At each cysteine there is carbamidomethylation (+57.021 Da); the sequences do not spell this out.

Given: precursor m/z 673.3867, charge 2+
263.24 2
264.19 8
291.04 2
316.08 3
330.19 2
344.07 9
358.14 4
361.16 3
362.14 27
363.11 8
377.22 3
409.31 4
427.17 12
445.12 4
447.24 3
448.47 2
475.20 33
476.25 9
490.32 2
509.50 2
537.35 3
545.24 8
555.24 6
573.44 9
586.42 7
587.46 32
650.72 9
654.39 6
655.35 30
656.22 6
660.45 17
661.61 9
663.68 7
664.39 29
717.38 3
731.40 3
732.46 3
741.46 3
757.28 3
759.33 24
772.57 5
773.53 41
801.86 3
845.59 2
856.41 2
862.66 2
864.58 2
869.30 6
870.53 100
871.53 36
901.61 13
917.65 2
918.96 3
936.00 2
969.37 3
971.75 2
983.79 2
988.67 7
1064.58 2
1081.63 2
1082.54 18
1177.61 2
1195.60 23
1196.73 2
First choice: FGSAIPIPSLPDK[Label:2H(4)]
How sure: 95%
Mass error: -0.2 ppm; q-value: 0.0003; Taxon: Homo sapiens; Neutral mass: 1344.759 Da; Residues whose order the peaks leave open: F1-I5, P8-D12
Peaks accounted for: 264.19 a3; 476.25 b5 or y4; 555.24 b6-H2O; 573.44 b6; 660.45 y6; 661.61 y6 13C; 664.39 precursor-H2O^2+; 773.53 y7; 870.53 y8; 871.53 y8 13C; 1177.61 b12-H2O; 1195.60 b12; 1196.73 b12 13C

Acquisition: Source species: Homo sapiens. The sample: strain: Flp-In T-REx 293; material: cells; time: 3 h induction. Protease used: trypsin. These spectra were measured on LTQ Orbitrap Elite. Fragment tolerance: 0.5 m/z.